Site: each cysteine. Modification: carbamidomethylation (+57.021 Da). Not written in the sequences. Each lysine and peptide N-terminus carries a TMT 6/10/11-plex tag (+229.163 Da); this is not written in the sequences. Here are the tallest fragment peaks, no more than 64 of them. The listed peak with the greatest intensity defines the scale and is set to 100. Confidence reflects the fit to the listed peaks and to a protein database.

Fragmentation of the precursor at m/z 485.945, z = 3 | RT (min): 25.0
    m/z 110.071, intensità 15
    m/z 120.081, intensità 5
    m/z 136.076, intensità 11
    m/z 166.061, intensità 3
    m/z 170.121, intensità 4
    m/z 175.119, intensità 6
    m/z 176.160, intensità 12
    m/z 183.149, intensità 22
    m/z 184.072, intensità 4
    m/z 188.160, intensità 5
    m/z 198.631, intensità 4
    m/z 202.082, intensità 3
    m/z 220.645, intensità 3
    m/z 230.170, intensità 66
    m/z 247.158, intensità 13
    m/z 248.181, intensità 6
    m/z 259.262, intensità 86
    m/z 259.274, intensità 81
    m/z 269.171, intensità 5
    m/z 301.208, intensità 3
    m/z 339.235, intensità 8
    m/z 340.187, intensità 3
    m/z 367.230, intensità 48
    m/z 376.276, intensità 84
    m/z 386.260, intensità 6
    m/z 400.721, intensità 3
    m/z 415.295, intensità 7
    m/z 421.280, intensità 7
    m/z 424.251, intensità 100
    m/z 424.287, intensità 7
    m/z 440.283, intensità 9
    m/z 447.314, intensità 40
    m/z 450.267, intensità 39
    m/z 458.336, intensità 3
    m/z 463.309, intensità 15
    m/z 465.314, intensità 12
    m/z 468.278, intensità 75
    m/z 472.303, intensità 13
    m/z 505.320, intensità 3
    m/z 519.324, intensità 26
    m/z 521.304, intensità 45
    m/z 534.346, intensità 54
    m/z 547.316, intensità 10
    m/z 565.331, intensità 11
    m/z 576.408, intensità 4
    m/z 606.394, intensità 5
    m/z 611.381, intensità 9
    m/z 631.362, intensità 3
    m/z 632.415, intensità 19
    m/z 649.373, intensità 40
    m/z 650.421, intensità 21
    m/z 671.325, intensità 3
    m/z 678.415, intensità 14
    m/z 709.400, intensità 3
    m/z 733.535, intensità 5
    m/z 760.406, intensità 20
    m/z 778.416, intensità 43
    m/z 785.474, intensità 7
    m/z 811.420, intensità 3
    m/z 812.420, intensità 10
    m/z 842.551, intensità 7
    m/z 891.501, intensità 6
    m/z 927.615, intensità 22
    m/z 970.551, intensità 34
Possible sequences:
1. HTPIEDSAK | confident, 99%
PTMs: only the fixed ones
Elemental formula: C58[13C]8H108N14[15N]2O20
Protein: Gluconokinase (gntK, P12011)
Species: Bacillus subtilis
Observed mass: 1454.813 Da
Order not shown by the fragments: none
Ions assigned: 376.276 -> y1; 447.314 -> y2; 534.346 -> y3; 649.373 -> y4; 778.416 -> y5; 891.501 -> y6; 367.230 -> b1; 468.278 -> b2; 565.331 -> b3; 678.415 -> b4; 631.362 -> y4-H2O; 760.406 -> y5-H2O; 970.551 -> y7-H2O; 450.267 -> b2-H2O; 547.316 -> b3-H2O; 339.235 -> a1; 440.283 -> a2; 650.421 -> a4; 340.187 -> internal-PIE; 110.071 -> Imm-H; 230.170 -> cleaved tag

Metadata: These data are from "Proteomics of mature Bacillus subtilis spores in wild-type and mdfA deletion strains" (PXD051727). The sample is from Bacillus subtilis PY79. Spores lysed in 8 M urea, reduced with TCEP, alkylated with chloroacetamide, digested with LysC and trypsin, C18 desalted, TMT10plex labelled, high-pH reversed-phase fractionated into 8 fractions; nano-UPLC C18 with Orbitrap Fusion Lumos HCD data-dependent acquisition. Sample conditions: strain: PY79; material: mature spores; extract: high pH reversed-phase peptide fraction; fraction: 2. Protease used: trypsin.